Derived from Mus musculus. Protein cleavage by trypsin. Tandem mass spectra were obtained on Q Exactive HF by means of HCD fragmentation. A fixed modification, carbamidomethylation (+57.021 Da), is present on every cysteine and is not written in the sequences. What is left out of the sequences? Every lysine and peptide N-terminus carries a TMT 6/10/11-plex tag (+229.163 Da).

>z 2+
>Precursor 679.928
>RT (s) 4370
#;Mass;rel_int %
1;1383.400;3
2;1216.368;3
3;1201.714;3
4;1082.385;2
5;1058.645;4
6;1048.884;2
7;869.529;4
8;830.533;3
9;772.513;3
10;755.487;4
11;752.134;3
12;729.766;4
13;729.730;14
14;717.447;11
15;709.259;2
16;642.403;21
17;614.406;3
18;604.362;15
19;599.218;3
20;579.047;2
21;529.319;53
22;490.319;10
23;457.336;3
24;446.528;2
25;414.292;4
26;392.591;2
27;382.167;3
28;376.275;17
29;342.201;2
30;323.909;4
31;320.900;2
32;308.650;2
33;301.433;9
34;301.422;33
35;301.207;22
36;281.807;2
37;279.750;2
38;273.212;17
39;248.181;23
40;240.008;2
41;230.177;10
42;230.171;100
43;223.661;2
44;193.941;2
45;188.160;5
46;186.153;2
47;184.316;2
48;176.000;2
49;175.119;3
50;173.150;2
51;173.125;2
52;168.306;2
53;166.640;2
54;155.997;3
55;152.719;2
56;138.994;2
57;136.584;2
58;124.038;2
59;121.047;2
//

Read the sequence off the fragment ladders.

Charge 2+ and m/z 679.928 put the neutral mass of the precursor at 1357.841 Da.

y ions read from the C-terminal end; the starting point is water plus a proton (19.018):
y1 376.275: +357.257 = K(+229.16)
y2 490.319: +114.044 = N
y3 604.362: +114.043 = N
y4 717.447: +113.085 = L/I
y5 830.533: +113.086 = L/I
y7 1058.645: +228.112 = perhaps D + L/I, or E + V, or M + P (order unknown)
From the end of the y ladder to the whole peptide (MH+): 300.20 = A with the terminal +229.16

Take a proton (1.007) as the start and read the b series from the N-terminus:
b1 301.207: +300.200 = A with the terminal +229.16
b2 414.292: +113.085 = L/I
b3 529.319: +115.027 = D
b4 642.403: +113.084 = L/I
b5 755.487: +113.084 = L/I
b6 869.529: +114.042 = N
From the last b ion to the whole peptide (MH+ - H2O): 471.31 = perhaps K(+229.16) + N (order unknown)

The assignment is ALDLLNNK, and calculation gives its mass as 1357.833 Da. These steps cannot tell L from I.

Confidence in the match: 99%
Peak assignments: [(230.171, "cleaved tag"), (273.212, "a1"), (301.207, "b1"), (342.201, "LDL internal"), (376.275, "y1"), (414.292, "b2"), (490.319, "y2"), (529.319, "b3"), (604.362, "y3"), (614.406, "a4"), (642.403, "b4"), (717.447, "y4"), (755.487, "b5"), (830.533, "y5"), (869.529, "b6"), (1058.645, "y7")]